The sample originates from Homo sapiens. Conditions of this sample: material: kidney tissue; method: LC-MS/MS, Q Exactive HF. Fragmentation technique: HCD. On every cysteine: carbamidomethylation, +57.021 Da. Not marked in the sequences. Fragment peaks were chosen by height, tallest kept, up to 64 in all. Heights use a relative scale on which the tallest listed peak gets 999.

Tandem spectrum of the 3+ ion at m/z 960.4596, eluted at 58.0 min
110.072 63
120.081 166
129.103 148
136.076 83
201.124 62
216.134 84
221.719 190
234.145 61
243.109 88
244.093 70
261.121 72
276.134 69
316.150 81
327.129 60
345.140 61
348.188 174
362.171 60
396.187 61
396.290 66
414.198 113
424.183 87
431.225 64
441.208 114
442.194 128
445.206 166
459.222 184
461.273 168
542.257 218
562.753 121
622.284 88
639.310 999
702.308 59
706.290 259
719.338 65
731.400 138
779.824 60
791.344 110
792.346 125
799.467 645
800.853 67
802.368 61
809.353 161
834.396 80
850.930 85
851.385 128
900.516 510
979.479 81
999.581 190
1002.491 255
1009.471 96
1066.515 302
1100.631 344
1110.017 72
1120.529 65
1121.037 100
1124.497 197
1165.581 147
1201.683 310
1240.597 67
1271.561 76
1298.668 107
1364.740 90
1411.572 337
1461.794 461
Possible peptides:
1. GAHGEGNSVSLDFQNSLVSKPDPPPSQN at M+1 - 90%
Calculated monoisotopic mass: 2877.3529 Da
Matched intensity: 38%
Backbone bonds with an ion: 13 of 27
Precursor neutral mass: 2878.357 Da (M+1 peak)
Ion assignments:
261.121 → y2
445.206 → y4
542.257 → y5
639.310 → y6
851.385 → y8
979.479 → y9
1066.515 → y10
1165.581 → y11
809.353 → b9
1009.471 → b11
1124.497 → b12
562.753 → b12 2+
1271.561 → b13
800.853 → b16 2+
1120.529 → b22 2+
243.109 → y2-H2O
244.093 → y2-NH3
622.284 → y6-NH3
791.344 → b9-H2O
792.346 → b16-NH3 2+
316.150 → int SLD
110.072 → H immonium
120.081 → F immonium
1121.037 → b22 2+ iso1